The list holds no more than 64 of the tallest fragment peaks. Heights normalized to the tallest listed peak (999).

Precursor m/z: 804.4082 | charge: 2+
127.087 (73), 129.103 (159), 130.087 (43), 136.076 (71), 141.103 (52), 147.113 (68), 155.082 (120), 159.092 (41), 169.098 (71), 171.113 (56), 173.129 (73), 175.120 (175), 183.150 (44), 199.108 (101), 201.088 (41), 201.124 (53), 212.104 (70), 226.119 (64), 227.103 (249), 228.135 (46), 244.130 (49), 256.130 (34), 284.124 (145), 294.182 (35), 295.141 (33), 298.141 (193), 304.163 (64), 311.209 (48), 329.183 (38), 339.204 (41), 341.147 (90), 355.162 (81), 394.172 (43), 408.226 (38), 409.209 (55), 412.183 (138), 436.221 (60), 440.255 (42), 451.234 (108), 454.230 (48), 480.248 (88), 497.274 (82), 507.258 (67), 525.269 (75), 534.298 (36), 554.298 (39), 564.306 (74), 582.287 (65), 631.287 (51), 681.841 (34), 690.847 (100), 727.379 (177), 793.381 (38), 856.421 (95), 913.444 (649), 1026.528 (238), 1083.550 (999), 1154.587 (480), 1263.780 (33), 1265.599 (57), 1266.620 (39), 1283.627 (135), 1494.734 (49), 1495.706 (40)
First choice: LGGPEAGLGEYLFER (99%)
Calculated monoisotopic mass: 1606.7991 Da; Share of listed intensity explained: 75%; Protein's organism: Homo sapiens; Observed mass: 1606.802 Da
Peak assignments:
127.087	GP-28 internal
136.076	Imm-Y
155.082	GP internal
171.113	b2
175.120	y1
199.108	PE-28 internal
201.088	EA internal
212.104	GGP internal
227.103	PE internal
228.135	b3
284.124	GPE internal
298.141	PEA internal
304.163	y2
341.147	GGPE internal
355.162	GPEA internal
436.221	b5-18
451.234	y3
454.230	b5
497.274	a6
507.258	b6-18
525.269	b6
554.298	a7
582.287	b7
681.841	y12-18^2
690.847	y12^2
727.379	y5
856.421	y6
913.444	y7
1026.528	y8
1083.550	y9
1154.587	y10
1283.627	y11
1494.734	y14

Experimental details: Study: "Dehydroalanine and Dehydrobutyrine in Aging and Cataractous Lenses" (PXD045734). The biological source of the sample is Homo sapiens. Lens regions homogenized and split into water-soluble, urea-soluble and urea-insoluble fractions; reduced, alkylated, trypsin-digested, STAGE-tip cleaned; nanoLC C18 90-min gradient, Q Exactive Plus, data-dependent HCD MS/MS. Recorded for this sample: material: lens fiber cells; extract: urea-insoluble fraction. Cleavage enzyme: trypsin. The technique used to fragment the peptides was HCD.